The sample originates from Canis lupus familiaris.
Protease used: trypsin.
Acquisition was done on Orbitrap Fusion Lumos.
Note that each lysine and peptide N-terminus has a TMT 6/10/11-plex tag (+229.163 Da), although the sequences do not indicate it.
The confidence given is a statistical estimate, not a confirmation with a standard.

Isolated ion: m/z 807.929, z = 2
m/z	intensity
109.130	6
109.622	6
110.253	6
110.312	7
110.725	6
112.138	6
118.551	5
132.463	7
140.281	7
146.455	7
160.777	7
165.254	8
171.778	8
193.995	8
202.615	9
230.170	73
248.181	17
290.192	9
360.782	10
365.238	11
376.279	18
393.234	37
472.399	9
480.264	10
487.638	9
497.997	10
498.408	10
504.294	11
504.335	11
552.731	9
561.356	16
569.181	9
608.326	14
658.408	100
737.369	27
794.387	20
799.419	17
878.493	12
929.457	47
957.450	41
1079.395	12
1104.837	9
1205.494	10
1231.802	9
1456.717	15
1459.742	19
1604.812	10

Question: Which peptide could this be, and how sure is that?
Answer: {"YSQEGYPGQK": "99%"}

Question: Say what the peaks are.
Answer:
230.170: tag ion
365.238: a1
376.279: y1
393.234: b1
480.264: b2
504.335: y2
561.356: y3
608.326: b3
658.408: y4
737.369: b4
794.387: b5
799.419: p-NH3(2+)
878.493: y6
929.457: a6
957.450: b6